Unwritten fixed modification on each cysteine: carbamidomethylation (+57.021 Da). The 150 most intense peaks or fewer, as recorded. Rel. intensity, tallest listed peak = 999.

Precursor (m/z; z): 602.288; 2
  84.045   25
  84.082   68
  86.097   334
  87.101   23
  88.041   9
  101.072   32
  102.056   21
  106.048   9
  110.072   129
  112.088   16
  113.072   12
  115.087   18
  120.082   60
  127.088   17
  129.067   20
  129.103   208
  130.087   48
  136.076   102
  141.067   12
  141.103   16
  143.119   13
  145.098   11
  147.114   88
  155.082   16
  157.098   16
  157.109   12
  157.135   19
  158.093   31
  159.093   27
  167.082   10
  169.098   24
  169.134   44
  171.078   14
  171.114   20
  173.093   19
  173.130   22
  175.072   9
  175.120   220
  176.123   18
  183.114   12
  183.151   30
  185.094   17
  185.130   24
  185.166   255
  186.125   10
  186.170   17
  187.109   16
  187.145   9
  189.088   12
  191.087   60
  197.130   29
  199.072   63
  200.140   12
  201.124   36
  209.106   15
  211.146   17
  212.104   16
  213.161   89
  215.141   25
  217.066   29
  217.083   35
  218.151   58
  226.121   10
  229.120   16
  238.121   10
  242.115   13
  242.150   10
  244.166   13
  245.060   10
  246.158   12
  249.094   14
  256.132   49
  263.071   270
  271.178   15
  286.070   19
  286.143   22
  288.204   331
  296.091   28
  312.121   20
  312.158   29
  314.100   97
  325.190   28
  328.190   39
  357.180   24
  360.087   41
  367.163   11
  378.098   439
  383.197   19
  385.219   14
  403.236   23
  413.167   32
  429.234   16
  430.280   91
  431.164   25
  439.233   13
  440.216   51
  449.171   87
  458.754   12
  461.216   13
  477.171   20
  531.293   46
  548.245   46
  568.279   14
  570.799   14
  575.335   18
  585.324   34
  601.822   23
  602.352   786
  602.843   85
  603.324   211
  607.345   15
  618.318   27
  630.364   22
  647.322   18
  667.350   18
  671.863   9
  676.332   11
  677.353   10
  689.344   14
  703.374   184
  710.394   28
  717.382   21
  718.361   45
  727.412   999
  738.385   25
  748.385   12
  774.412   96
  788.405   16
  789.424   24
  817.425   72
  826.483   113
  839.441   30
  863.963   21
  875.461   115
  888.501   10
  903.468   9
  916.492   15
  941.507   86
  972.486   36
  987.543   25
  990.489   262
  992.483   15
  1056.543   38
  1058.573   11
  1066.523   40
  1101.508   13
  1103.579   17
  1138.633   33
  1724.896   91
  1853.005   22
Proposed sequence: M[Oxidation]DDVPVQDIR
Est. probability: 99%
Not ruled out: n/a
Theoretical neutral mass: 1202.5601 Da | Bond coverage: 9 of 9 | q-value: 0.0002 | Taxon: Streptomyces rimosus | Precursor neutral mass: 1202.561 Da
Interpreted peaks: 727.412 y6; 378.098 b3; 86.097 immonium L/I; 288.204 y2; 263.071 b2; 175.120 y1; 826.483 y7; 314.100 b3-64; 449.171 a4; 941.507 y8; 199.072 b2-64; 440.216 internal PVQD; 531.293 y4; 169.134 internal VP-28; 360.087 b3-18; 1056.543 y9; 201.124 internal DI-28; 101.072 immonium Q; 413.167 b4-64; 158.093 y1-17; 197.130 internal VP; 312.158 internal DVP; 325.190 internal PVQ; 710.394 y6-17; 84.045 immonium Q-17; 357.180 internal QDI; 403.236 y3; 87.101 immonium L/I 13C; 630.364 y5; 477.171 b4; 176.123 y1 13C; 112.088 immonium R-17; 229.120 internal DI; 271.178 y2-17; 385.219 y3-18; 157.109 y1-18; 245.060 b2-18; 88.041 immonium D

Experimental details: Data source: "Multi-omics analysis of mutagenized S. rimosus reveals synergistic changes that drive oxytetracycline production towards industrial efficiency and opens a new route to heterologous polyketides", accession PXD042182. Species of origin: Streptomyces rimosus subsp. rimosus. Protein cleavage by trypsin. Which instrument? Q Exactive HF. Fragment m/z values are singly charged equivalents where a charge could be assigned, and as recorded otherwise.